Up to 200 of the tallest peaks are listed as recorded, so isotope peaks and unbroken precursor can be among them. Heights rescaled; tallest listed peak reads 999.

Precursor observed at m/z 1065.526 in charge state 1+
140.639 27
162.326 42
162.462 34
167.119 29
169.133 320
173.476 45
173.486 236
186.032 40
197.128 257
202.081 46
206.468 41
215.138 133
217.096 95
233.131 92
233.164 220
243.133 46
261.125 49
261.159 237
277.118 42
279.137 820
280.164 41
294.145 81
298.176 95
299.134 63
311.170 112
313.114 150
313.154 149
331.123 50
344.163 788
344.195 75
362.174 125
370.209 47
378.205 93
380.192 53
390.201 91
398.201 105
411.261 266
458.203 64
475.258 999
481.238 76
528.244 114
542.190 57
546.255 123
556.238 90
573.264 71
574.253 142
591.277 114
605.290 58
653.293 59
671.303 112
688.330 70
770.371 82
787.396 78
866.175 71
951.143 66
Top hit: FLESNPVM[+15.9949]I
Confidence: high
Mods: oxidation on M8; Chemical formula: C48H76N10O15S; Calculated mass: 1064.5212 Da; Backbone bonds with an ion: 5 of 8; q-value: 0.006; From protein: DNA (cytosine-5)-methyltransferase 3A (DNMT3A, Q9Y6K1); Location: 772-780
Peak annotations:
ion	m/z
y4	475.26
y2	279.14
internal PVM[+15.9949]	344.16
internal PV-CO	169.13
y4-CH4SO	411.26
internal PV	197.13
b2	261.16
a2	233.16
internal ESN-H2O	313.11
b5-NH3	574.25
y2-CH4SO	215.14
b5	591.28
internal NPV	311.17
b6-NH3	671.30
internal SNPV	398.20
y3	378.21
b3	390.20
b7-NH3	770.37
b7	787.40
b5-H2O	573.26
b6	688.33
internal NPVM[+15.9949]	458.20
internal SNP	299.13
internal ESN	331.12
y2-H2O	261.13
internal SN	202.08
internal LE	243.13

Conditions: The sample derives from Homo sapiens. Sample details: run type: fraction series; strain: SK-N-MC expressing HLA-A*02:01; material: cells; health: Ewing sarcoma; treatment: untreated; extract: HLA class I peptides (bb7.2 immunoprecipitation); fraction: 4. Data were acquired on peptides that had not been treated with a protease. Note that the instrument was Orbitrap Fusion.